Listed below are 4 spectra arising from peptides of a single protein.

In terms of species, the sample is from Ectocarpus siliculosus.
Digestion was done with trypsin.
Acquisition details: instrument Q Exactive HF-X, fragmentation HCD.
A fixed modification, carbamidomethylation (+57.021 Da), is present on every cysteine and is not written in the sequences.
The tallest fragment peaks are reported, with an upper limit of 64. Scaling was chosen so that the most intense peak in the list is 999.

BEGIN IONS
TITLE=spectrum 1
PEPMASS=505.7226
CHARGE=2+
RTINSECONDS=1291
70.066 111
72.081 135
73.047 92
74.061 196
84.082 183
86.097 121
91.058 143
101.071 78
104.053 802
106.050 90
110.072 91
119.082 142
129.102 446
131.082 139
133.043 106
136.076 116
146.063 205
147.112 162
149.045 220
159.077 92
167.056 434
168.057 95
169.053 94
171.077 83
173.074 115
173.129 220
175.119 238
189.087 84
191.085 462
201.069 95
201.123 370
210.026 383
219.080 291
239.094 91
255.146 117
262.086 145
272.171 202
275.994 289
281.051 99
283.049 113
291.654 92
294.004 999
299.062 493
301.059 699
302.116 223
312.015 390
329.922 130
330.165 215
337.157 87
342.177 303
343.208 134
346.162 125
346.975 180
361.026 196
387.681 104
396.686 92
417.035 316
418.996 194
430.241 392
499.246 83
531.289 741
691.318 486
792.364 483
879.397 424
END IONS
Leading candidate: MSTCTSAPR
Reliability: almost certain
Peak assignments: 175.12 (y1); 272.17 (y2); 343.21 (y3); 430.24 (y4); 531.29 (y5); 691.32 (y6); 346.16 (y6++); 792.36 (y7); 396.69 (y7++); 879.40 (y8); 219.08 (b2); 255.15 (y2-NH3); 337.16 (y6-H2O++); 387.68 (y7-H2O++); 201.07 (b2-H2O); 302.12 (b3-H2O); 191.09 (a2); 70.07 (imm. P); 74.06 (imm. T); 104.05 (imm. M); 133.04 (imm. C(cam))

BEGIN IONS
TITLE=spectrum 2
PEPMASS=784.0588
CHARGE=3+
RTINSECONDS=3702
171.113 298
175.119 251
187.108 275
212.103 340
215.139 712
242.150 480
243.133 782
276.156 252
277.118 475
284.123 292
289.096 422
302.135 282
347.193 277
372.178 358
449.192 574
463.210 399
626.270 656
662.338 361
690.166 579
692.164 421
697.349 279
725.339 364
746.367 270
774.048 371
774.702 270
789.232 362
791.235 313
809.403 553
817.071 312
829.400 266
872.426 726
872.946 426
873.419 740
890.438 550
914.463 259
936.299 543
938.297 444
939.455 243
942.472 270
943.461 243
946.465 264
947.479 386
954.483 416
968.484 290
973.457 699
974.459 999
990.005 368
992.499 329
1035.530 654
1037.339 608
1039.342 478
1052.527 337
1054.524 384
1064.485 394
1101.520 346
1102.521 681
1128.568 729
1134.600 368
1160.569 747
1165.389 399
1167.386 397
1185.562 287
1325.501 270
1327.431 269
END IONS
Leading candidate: LEEAKEEIAGDLDKFSEVAEK
Reliability: almost certain
Peak assignments: 276.16 (y2); 347.19 (y3); 662.34 (y6); 809.40 (y7); 1052.53 (y9); 890.44 (y16++); 954.48 (y17++); 990.01 (y18++); 1054.52 (y19++); 746.37 (y20+++); 243.13 (b2); 372.18 (b3); 829.40 (b7); 942.47 (b8); 1185.56 (b11); 1102.52 (b20++); 215.14 (a2); 242.15 (internal-IAG)

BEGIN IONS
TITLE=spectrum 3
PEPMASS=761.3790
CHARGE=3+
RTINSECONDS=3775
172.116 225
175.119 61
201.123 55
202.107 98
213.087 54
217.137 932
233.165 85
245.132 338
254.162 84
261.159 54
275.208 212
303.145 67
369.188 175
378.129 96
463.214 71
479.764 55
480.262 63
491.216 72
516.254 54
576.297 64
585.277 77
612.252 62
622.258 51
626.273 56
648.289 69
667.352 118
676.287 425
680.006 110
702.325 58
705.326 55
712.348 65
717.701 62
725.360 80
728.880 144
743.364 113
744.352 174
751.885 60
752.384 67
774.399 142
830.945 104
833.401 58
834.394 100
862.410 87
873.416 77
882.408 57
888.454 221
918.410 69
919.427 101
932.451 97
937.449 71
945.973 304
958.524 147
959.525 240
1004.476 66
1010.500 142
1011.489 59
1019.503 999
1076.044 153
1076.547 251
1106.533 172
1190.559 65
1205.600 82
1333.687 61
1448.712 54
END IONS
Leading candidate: MLFDDIVDKVSGKEEEGDKK
Reliability: almost certain
Peak assignments: 275.21 (y2); 576.30 (y5); 1019.50 (y9); 1106.53 (y10); 1205.60 (y11); 1333.69 (y12); 667.35 (y12++); 1448.71 (y13); 774.40 (y14++); 830.95 (y15++); 888.45 (y16++); 945.97 (y17++); 680.01 (y18+++); 1076.04 (y19++); 717.70 (y19+++); 245.13 (b2); 622.26 (b5); 834.39 (b7); 1004.48 (b18++); 937.45 (y17-NH3++); 1010.50 (y18-H2O++); 217.14 (a2); 233.17 (internal-LF-CO); 261.16 (internal-LF); 378.13 (internal-FDD); 491.22 (internal-LFDD); 1076.55 (y19++ isotope)

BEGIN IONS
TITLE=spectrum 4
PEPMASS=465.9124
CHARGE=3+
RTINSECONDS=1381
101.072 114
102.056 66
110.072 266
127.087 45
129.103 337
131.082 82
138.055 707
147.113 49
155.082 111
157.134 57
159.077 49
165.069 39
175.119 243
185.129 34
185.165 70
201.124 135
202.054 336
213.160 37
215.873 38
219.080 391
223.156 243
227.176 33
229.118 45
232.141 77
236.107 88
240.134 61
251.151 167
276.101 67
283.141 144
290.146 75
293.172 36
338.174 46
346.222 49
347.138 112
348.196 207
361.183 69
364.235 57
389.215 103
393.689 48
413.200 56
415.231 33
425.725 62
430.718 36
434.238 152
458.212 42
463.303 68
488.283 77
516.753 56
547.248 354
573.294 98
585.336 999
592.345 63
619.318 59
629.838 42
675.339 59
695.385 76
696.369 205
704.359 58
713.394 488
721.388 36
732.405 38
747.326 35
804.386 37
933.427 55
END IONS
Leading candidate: HILVEEKGEEGR
Reliability: almost certain
Peak assignments: 175.12 (y1); 232.14 (y2); 361.18 (y3); 547.25 (y5); 675.34 (y6); 338.17 (y6++); 804.39 (y7); 933.43 (y8); 516.75 (y9++); 573.29 (y10++); 629.84 (y11++); 251.15 (b2); 364.24 (b3); 463.30 (b4); 592.35 (b5); 721.39 (b6); 393.69 (y7-H2O++); 458.21 (y8-H2O++); 346.22 (b3-H2O); 223.16 (a2); 102.06 (imm. E); 110.07 (imm. H)

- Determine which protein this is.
  Peptidyl-prolyl cis-trans isomerase (Esi_0014_0067, D8LEV0).

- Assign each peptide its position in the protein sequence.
  HILVEEKGEEGR (67-78), LEEAKEEIAGDLDKFSEVAEK (81-101), MSTCTSAPR (102-110), MLFDDIVDKVSGKEEEGDKK (165-184).

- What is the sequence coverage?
  62 out of 184 residues (34%).